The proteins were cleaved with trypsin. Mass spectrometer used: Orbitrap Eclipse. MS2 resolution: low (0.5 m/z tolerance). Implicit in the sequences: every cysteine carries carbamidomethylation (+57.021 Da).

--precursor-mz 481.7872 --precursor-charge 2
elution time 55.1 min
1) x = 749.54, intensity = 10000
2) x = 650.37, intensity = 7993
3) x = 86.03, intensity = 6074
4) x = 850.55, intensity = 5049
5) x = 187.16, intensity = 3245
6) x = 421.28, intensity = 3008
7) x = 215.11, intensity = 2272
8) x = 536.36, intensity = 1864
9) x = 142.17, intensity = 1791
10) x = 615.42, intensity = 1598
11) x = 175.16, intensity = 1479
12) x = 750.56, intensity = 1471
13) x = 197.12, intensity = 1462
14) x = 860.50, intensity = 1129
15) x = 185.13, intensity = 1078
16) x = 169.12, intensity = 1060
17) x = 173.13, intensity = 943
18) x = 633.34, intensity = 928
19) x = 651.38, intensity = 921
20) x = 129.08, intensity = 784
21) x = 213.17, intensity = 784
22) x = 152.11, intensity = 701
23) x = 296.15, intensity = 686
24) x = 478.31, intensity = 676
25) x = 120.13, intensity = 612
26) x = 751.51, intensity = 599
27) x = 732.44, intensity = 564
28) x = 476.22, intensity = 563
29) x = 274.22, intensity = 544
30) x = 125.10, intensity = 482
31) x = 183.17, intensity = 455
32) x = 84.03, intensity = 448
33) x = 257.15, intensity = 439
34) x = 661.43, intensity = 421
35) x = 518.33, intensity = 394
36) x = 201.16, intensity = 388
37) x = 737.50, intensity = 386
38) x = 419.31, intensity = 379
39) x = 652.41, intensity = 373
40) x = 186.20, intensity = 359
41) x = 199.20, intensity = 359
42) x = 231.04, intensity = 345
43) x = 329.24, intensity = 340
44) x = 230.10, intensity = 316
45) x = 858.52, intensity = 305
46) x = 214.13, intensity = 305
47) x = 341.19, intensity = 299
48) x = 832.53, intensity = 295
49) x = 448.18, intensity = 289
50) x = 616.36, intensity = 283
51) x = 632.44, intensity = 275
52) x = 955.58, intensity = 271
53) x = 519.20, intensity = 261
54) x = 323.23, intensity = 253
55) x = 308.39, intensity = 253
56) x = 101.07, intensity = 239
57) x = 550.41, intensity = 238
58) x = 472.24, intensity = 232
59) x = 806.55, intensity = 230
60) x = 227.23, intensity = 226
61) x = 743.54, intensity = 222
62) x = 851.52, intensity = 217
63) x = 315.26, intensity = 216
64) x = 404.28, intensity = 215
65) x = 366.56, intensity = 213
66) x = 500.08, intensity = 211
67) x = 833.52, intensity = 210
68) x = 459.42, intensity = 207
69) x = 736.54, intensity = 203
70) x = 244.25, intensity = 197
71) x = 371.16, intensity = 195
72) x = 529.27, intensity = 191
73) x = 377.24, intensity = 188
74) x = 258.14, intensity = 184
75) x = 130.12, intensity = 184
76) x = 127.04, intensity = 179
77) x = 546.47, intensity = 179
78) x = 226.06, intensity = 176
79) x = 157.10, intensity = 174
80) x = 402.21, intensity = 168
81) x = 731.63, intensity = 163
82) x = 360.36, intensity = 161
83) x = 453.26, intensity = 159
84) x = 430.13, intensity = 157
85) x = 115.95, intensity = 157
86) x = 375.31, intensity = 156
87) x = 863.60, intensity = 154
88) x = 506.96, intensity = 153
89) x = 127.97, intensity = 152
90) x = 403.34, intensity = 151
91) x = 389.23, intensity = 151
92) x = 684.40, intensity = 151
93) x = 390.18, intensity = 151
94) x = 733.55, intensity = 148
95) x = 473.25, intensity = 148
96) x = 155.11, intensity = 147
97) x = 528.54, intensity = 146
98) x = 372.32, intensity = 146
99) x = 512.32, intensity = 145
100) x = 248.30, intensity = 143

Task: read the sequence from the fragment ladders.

The precursor appears at m/z 481.7872 with charge 2+; its neutral mass is 961.560 Da.

Stepping through the y ions from the C-terminus, beginning from water plus a proton (19.018):
y1 175.16: +156.14 = R
y2 274.22: +99.06 = V
y3 421.28: +147.06 = F
y4 550.41: +129.13 = E
y5 651.38: +100.97 = T
Last y ion to whole peptide (MH+): 311.19 = a stretch that the mass alone does not identify

The steps fix {311.19}TEFVR, where a mass stands for residues that they leave open.

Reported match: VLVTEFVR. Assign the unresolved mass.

The gap of 311.19 is VLV, calculated 311.221.
The peptide's calculated mass is 961.560 Da.

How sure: almost certain, 99%
Explained peaks:
* 86.03 = imm. L/I
* 421.28 = y3
* 175.16 = y1
* 185.13 = a2
* 633.34 = y5-H2O
* 651.38 = y5
* 213.17 = b2
* 120.13 = imm. F
* 732.44 = y6-H2O
* 274.22 = y2
* 257.15 = y2-NH3
* 661.43 = a6
* 652.41 = y5 M+1
* 550.41 = y4
* 404.28 = y3-NH3
* 733.55 = y6-H2O M+1